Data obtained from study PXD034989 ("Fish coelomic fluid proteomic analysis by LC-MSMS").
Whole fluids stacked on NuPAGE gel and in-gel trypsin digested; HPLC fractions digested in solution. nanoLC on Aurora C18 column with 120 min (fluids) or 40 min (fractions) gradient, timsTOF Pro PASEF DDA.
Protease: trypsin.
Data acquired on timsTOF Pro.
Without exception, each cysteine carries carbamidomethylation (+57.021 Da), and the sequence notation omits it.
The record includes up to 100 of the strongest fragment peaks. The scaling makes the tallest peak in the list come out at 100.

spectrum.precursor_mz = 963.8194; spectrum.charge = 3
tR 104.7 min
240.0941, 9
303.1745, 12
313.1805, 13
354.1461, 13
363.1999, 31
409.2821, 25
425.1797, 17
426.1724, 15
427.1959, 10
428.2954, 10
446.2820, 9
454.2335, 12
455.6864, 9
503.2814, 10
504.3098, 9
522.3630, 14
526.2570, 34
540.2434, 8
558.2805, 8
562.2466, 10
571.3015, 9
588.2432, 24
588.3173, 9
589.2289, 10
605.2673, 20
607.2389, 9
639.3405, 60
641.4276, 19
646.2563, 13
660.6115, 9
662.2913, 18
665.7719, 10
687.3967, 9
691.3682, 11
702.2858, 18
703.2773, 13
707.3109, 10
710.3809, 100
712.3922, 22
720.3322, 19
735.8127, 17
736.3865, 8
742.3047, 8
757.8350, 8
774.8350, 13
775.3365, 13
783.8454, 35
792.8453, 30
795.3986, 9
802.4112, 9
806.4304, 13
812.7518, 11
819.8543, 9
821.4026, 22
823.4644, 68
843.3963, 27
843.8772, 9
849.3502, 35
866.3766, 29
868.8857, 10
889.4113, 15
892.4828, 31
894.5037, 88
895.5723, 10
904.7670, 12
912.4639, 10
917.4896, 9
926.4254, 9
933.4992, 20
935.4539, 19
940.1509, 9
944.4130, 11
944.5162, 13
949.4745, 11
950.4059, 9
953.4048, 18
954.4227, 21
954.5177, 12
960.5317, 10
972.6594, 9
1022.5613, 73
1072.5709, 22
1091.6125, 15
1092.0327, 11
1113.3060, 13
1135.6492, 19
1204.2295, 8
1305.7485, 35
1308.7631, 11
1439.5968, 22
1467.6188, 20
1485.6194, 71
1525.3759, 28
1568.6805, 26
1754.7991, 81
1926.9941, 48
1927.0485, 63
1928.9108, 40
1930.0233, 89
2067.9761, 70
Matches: {"QQNAYGGFSSTQDTVVALQALALYSTR": "99%"}
Modifications: none
Chemical formula: C126H197N35O43
Theoretical neutral mass: 2888.4305 Da
Backbone bonds with an ion: 14 of 26
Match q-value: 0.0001
Precursor neutral mass: 2888.436 Da
Identified fragments: 240.0941 -> b2-17 | 363.1999 -> y3 | 425.1797 -> b4-17 | 526.2570 -> y4 | 588.2432 -> b5-17 | 605.2673 -> b5 | 639.3405 -> y5 | 662.2913 -> b6 | 702.2858 -> b7-17 | 710.3809 -> y6 | 806.4304 -> y7-17 | 823.4644 -> y7 | 849.3502 -> b8-17 | 866.3766 -> b8 | 894.5037 -> y8 | 953.4048 -> b9 | 1022.5613 -> y9 | 1135.6492 -> y10 | 1305.7485 -> y12 | 1467.6188 -> b14-18 | 1485.6194 -> b14 | 1754.7991 -> b17